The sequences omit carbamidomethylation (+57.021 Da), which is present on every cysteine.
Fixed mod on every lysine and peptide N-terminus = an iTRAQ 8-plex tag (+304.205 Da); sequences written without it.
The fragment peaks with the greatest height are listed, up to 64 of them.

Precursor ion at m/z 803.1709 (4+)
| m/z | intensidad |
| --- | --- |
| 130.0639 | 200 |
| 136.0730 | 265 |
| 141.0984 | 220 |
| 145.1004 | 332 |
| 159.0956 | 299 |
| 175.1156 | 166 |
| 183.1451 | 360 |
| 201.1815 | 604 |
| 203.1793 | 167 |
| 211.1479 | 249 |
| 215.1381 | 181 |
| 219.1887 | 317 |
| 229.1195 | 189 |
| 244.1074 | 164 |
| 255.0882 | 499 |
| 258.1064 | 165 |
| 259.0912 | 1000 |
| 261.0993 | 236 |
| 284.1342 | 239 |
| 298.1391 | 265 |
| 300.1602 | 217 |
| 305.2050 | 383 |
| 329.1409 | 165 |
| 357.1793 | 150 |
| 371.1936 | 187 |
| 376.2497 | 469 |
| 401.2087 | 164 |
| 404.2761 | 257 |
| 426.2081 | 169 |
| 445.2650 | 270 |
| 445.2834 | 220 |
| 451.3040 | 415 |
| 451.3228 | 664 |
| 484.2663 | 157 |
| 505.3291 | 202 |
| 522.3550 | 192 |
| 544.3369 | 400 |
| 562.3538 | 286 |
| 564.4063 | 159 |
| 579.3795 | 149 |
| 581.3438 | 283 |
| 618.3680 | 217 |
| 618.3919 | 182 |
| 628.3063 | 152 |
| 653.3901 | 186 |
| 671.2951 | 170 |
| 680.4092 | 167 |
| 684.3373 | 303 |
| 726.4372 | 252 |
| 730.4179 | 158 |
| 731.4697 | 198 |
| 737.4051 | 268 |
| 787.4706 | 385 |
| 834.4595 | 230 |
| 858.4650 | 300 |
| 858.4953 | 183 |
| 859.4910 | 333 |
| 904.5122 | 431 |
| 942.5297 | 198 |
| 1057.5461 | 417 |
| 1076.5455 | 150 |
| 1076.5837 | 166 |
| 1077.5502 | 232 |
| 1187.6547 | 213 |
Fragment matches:
mz,ion
451.3228,y1 +K
579.3795,y2 +Q
726.4372,y3 +F
942.5297,y5 +SE
1057.5461,y6 +D
376.2497,b1 +A
445.2650,b2 +S(-h2o)
544.3369,b3 +V
730.4179,b4 +W
858.4650,b6 +GA
1076.5455,b8 +MS
562.3538,y2-NH3
357.1793,internal-QEV
371.1936,internal-IQE
Interpretation: AS(-h2o)VWGAMSPIIQEVALNVDSEFQK 40% / none of these 60%
Neutral mass: 3208.654 Da

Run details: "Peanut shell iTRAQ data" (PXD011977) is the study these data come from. Taxon: Arachis hypogaea. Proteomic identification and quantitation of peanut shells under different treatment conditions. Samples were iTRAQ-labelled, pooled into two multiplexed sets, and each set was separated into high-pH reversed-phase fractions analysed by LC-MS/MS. Sample conditions: run type: fraction series; material: shell; extract: high-pH reversed-phase peptide fraction; itraq channels: mixed treatment conditions. Protein digestion was performed with trypsin. Acquisition was done on TripleTOF 5600.